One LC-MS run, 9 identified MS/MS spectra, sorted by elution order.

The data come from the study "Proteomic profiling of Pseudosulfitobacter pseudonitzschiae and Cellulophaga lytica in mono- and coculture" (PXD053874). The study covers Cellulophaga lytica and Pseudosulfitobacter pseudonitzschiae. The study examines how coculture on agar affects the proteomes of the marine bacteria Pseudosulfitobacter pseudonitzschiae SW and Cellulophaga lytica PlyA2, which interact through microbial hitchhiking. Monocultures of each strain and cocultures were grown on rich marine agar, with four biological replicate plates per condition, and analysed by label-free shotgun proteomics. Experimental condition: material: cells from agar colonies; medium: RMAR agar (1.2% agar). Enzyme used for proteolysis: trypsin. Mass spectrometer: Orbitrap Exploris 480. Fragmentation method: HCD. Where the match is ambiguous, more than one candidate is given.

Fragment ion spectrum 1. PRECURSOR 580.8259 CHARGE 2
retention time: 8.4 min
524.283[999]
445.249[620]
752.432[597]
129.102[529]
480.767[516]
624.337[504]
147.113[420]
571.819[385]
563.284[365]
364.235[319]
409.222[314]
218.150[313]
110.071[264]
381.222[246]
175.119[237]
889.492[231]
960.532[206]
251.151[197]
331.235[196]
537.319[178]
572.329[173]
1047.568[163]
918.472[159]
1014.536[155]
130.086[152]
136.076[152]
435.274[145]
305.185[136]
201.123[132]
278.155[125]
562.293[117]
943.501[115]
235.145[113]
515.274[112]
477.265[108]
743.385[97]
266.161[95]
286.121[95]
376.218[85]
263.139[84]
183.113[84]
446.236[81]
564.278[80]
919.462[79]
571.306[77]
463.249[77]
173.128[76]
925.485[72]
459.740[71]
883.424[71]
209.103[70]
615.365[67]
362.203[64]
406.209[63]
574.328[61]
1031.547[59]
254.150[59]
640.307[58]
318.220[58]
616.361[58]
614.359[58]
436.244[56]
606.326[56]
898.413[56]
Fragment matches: y1 +K at 147.113 | y2 +A at 218.150 | y3 +S at 305.185 | y4 +A at 376.218 | y5 +T at 477.265 | y6 +F at 624.337 | y7 +K at 752.432 | y8 +H at 889.492 | y8^2 at 445.249 | y9 +A at 960.532 | y9^2 at 480.767 | y10 +S at 1047.568 | y10^2 at 524.283 | b2 +IS at 201.123 | b4 +AH at 409.222 | b5 +K at 537.319 | b9 at 943.501 | b10 +A at 1014.536 | y1-H2O at 129.102 | y1-NH3 at 130.086 | y6-H2O at 606.326 | y8-H2O^2 at 436.244 | y10-H2O^2 at 515.274 | b2-H2O at 183.113 | b3-H2O at 254.150 | b9-H2O at 925.485 | b9-H2O^2 at 463.249 | a2 at 173.128 | a4 at 381.222 | parent-H2O^2 at 571.819 | int(AH) at 209.103 | int(HK) at 266.161 | Imm-H at 110.071
ID: ISAHKFTASAK
Confidence: 99%

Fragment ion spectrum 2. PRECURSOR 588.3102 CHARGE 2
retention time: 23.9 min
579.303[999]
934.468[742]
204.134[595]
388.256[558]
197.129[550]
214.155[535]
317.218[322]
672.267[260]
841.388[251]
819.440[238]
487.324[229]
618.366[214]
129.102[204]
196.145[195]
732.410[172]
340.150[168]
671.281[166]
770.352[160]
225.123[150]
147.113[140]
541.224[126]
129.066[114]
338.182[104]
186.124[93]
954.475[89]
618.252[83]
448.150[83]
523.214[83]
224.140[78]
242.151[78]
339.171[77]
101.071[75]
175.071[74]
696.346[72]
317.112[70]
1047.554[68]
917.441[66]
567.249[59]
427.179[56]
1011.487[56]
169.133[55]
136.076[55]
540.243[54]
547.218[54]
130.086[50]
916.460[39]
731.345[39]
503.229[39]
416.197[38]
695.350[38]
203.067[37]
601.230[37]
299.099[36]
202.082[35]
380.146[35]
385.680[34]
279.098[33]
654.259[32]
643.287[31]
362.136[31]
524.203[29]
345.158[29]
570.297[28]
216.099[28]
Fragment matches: y1 +K at 147.113 | y2 +G at 204.134 | y3 +L at 317.218 | y4 +A at 388.256 | y5 +V at 487.324 | y6 +M at 618.366 | y7 +N at 732.410 | y8 +S at 819.440 | y9 +D at 934.468 | y10 +I at 1047.554 | b2 +QI at 242.151 | y1-H2O at 129.102 | y1-NH3 at 130.086 | y2-H2O at 186.124 | y9-H2O at 916.460 | y9-NH3 at 917.441 | b2-H2O at 224.140 | b2-NH3 at 225.123 | b3-NH3 at 340.150 | b4-NH3 at 427.179 | b5-H2O at 540.243 | b5-NH3 at 541.224 | b6-H2O at 671.281 | b6-NH3 at 672.267 | b7-H2O at 770.352 | b8-H2O at 841.388 | b9-H2O at 954.475 | b10-H2O at 1011.487 | a1 at 101.071 | a2 at 214.155 | parent-H2O^2 at 579.303 | int(DS-CO) at 175.071 | int(SN) at 202.082 | int(DS) at 203.067 | int(DSN-H2O) at 299.099 | int(DSN) at 317.112 | int(NMV) at 345.158 | int(NMVA) at 416.197 | int(DSNM) at 448.150
ID: QIDSNMVALGK
Confidence: 99%

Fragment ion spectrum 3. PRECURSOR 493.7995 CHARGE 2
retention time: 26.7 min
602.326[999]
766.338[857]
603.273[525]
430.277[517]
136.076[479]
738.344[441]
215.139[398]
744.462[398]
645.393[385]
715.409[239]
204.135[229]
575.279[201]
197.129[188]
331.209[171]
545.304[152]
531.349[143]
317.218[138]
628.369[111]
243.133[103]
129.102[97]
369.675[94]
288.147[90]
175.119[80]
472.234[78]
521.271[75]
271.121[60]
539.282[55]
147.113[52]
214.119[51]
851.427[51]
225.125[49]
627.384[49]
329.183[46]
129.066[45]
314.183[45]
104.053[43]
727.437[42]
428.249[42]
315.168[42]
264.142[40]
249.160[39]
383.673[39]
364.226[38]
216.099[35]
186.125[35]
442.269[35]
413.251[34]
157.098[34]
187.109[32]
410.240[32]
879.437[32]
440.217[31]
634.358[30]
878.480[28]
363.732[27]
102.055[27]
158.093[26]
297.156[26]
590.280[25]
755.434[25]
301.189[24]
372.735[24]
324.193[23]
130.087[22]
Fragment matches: y1 +K at 147.113 | y2 +G at 204.135 | y3 +I at 317.218 | y5 +TL at 531.349 | y6 +N at 645.393 | y7 +V at 744.462 | y7^2 at 372.735 | b2 +EI at 243.133 | y1-H2O at 129.102 | y1-NH3 at 130.087 | y2-H2O at 186.125 | y2-NH3 at 187.109 | y6-H2O at 627.384 | y6-NH3 at 628.369 | y7-NH3 at 727.437 | y7-H2O^2 at 363.732 | b2-H2O at 225.125 | b3-H2O at 324.193 | b5-H2O at 539.282 | a1 at 102.055 | a2 at 215.139 | int(VNT-H2O) at 297.156 | int(VNT) at 315.168 | int(NTL) at 329.183 | int(IVNT) at 428.249 | int(NTLI) at 442.269
ID: EIVNTLIGK
Confidence: 99%
Probable second peptide in the scan: MRPSMYIGDVGVR/3 at m/z 494.25, with y1 at 175.119 | b2 at 288.147 | y3 at 331.209 | y4 at 430.277 | b4 at 472.234 | y5 at 545.304 | y6 at 602.326 | b5 at 603.273 | y7 at 715.409 | b6 at 766.338

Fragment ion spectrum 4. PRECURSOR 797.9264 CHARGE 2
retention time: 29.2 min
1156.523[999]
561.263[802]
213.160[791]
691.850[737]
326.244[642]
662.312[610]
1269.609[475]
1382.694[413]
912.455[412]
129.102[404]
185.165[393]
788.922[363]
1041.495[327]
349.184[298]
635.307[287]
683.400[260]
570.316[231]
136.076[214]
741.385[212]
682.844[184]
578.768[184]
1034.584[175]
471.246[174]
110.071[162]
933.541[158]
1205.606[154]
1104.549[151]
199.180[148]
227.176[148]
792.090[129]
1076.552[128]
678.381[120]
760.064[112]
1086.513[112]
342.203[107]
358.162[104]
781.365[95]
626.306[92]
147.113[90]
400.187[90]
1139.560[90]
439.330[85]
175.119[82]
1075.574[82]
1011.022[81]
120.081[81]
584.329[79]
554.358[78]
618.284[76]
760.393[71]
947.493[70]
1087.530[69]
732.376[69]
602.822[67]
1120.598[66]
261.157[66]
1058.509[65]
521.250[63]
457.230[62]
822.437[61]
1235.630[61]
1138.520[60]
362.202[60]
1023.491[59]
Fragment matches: y1 +R at 175.119 | y3 +SS at 349.184 | y5 +PD at 561.263 | y6 +T at 662.312 | y7^2 +H at 400.187 | y8 +I at 912.455 | y9 +E at 1041.495 | y9^2 at 521.250 | y10 +D at 1156.523 | y10^2 at 578.768 | y11 +I at 1269.609 | y11^2 at 635.307 | y12 +L at 1382.694 | y12^2 at 691.850 | y13^2 +V at 741.385 | b2 +IV at 213.160 | b3 +L at 326.244 | b4 +I at 439.330 | b5 +D at 554.358 | b6 +E at 683.400 | b8 +IH at 933.541 | b9 +T at 1034.584 | y7-H2O at 781.365 | y9-H2O at 1023.491 | y10-H2O at 1138.520 | y11-H2O^2 at 626.306 | y12-H2O^2 at 682.844 | y13-H2O^2 at 732.376 | a2 at 185.165 | parent-H2O^2 at 788.922 | int(LI-CO) at 199.180 | int(LI) at 227.176 | int(LID) at 342.203 | int(IDE) at 358.162 | int(LIDE) at 471.246 | Imm-H at 110.071
ID: IVLIDEIHTPDSSR
Confidence: 99%

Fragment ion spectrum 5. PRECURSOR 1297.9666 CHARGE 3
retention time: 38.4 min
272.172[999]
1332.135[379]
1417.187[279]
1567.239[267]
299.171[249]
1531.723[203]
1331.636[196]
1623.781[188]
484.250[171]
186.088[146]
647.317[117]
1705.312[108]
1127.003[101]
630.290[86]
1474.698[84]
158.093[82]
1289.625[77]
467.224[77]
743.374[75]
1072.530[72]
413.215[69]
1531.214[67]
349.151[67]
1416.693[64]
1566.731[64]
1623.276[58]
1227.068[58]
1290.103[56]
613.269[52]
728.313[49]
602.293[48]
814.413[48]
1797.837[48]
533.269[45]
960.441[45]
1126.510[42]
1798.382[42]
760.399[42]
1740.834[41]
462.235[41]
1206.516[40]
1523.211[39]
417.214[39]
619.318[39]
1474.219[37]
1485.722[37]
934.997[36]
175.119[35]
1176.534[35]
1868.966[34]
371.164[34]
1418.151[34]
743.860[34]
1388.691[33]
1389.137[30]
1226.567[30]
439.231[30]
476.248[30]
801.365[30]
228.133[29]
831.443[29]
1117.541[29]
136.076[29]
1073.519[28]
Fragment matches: y1 +R at 175.119 | y2 +P at 272.172 | y9 at 1072.530 | y13 at 1485.722 | y13^2 at 743.374 | y20^2 at 1126.510 | y22^2 +TV at 1226.567 | y24^2 +PI at 1331.636 | y26^2 +GL at 1416.693 | y27^2 +D at 1474.219 | y28^2 +N at 1531.214 | y29^2 +A at 1566.731 | y30^2 +L at 1623.276 | b2 +NA at 186.088 | b3 +I at 299.171 | b4 +N at 413.215 | b5 +A at 484.250 | b6 +Y at 647.317 | b7 +L at 760.399 | b8 +A at 831.443 | b11 +NDG at 1117.541 | b5-NH3 at 467.224 | b6-NH3 at 630.290 | b8-NH3 at 814.413 | a2 at 158.093 | a6 at 619.318 | int(IN) at 228.133 | int(NAY) at 349.151 | int(INAY) at 462.235 | Imm-Y at 136.076 | y20^2 M+1 at 1127.003 | y22^2 M+1 at 1227.068 | y24^2 M+1 at 1332.135 | y28^2 M+1 at 1531.723 | y30^2 M+1 at 1623.781
ID: NAINAYLANDGLPITVSSEYQGDQGIDNVMANRDPR
Confidence: 90%

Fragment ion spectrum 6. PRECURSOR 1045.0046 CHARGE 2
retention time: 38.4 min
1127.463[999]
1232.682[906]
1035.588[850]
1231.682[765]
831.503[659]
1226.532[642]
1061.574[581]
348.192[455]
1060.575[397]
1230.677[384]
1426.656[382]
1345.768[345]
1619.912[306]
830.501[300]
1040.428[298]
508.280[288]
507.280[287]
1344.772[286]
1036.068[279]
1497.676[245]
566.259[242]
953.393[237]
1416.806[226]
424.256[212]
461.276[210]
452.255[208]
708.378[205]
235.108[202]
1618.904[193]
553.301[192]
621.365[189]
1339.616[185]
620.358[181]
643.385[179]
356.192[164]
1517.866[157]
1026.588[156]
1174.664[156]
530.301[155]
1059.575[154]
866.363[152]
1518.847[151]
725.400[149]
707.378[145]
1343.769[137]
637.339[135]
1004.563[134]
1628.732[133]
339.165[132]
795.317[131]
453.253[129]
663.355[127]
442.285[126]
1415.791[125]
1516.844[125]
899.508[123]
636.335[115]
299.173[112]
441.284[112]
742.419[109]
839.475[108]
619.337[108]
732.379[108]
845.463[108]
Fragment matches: y5 at 566.259 | y8 +AND at 866.363 | y9 +S at 953.393 | y10 +S at 1040.428 | y11 +S at 1127.463 | y12 +V at 1226.532 | y13 +L at 1339.616 | y14 +S at 1426.656 | y15 +A at 1497.676 | y16 +M at 1628.732 | b2 +AY at 235.108 | b3 +L at 348.192 | b4 +L at 461.276 | b6 +MA at 663.355 | b7-H2O at 732.379 | b8-H2O at 845.463
ID: AYLLMASLVSSSANDC[+71.0371]GSTK
Confidence: 90%

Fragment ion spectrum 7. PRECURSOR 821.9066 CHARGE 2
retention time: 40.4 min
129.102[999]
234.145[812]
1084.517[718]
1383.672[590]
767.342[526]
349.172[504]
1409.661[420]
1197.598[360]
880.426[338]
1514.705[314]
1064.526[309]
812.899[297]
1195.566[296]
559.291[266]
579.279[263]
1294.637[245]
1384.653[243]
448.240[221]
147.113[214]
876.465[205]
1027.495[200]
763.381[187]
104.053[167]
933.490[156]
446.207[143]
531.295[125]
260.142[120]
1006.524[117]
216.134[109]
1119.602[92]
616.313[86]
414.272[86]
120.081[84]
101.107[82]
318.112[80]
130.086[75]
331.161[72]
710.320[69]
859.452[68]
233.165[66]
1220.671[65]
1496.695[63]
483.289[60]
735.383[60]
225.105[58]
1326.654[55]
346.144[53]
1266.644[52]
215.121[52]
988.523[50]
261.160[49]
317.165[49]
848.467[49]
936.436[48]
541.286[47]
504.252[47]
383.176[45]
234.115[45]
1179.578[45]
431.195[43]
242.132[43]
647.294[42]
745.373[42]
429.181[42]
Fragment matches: y1 +K at 147.113 | y2 +S at 234.145 | y3 +D at 349.172 | y4 +V at 448.240 | y5 +M at 579.279 | y6 +M at 710.320 | y7 +G at 767.342 | y8 +L at 880.426 | y9 +F at 1027.495 | y10 +G at 1084.517 | y11 +L at 1197.598 | y12 +E at 1326.654 | y13 +G at 1383.672 | y14 +M at 1514.705 | b2 +KM at 260.142 | b3 +G at 317.165 | b4 +E at 446.207 | b5 +L at 559.291 | b6 +G at 616.313 | b7 +F at 763.381 | b8 +L at 876.465 | b9 +G at 933.490 | b10 +M at 1064.526 | b11 +M at 1195.566 | b12 +V at 1294.637 | b13 +D at 1409.661 | b14 +S at 1496.695 | y1-H2O at 129.102 | y1-NH3 at 130.086 | y2-H2O at 216.134 | y3-H2O at 331.161 | b2-H2O at 242.132 | b4-NH3 at 429.181 | b5-H2O at 541.286 | b7-H2O at 745.373 | a1 at 101.107 | a5 at 531.295 | a7 at 735.383 | a8 at 848.467 | a12 at 1266.644 | parent-H2O^2 at 812.899 | int(MGE) at 318.112 | int(MVD) at 346.144 | int(MGEL) at 431.195 | Imm-M at 104.053 | Imm-F at 120.081
ID: KMGELGFLGMMVDSK
Confidence: 99%
Probable second peptide in the scan: LFYTLFDTQTPVAK/2 at m/z 822.44, with b2 at 261.160 | y4 at 414.272 | y8 at 859.452 | y9 at 1006.524 | y10 at 1119.602

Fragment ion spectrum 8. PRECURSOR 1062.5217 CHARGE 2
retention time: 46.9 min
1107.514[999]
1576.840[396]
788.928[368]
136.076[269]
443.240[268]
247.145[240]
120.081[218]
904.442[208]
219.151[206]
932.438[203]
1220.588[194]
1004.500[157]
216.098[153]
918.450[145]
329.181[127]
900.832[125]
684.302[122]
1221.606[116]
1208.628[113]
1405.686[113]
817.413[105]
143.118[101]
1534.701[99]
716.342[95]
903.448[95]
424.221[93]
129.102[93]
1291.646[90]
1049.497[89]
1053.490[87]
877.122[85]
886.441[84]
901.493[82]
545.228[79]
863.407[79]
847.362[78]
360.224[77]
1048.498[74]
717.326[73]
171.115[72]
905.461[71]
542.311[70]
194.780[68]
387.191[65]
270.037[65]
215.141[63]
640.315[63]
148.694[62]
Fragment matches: y3 +YNK at 424.221 | y6 +FYE at 863.407 | y8 +PF at 1107.514 | y9 +I at 1220.588 | y10 +A at 1291.646 | y11 +N at 1405.686 | y12 +E at 1534.701 | b2 +FV at 247.145 | b3 +L at 360.224 | b8 at 904.442 | y1-H2O at 129.102 | b8-H2O at 886.441 | a2 at 219.151 | int(LT) at 215.141 | int(PFFYE) at 684.302 | Imm-F at 120.081 | Imm-Y at 136.076
ID: FVLTEENAIPFFYEYNK
Confidence: 99%

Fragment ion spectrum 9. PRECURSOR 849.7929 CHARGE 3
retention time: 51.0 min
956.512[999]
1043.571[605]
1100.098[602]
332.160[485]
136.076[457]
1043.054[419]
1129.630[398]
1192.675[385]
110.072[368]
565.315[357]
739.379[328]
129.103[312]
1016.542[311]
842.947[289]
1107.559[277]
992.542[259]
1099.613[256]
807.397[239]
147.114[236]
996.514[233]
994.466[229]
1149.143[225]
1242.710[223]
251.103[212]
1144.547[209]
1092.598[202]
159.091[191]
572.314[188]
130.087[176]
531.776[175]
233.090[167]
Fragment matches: y1 +K at 147.114 | y8 at 956.512 | y14^2 at 842.947 | y16^2 +LW at 992.542 | y17^2 +T at 1043.054 | y19^2 +VI at 1149.143 | y20^2 +S at 1192.675 | b2 +YS at 251.103 | b9 at 1099.613 | y1-H2O at 129.103 | y1-NH3 at 130.087 | b2-H2O at 233.090 | b3-H2O at 332.160 | Imm-H at 110.072 | Imm-Y at 136.076 | Imm-W at 159.091
ID: YSVITLWHVLEHLPNLDEQIK
Confidence: 90%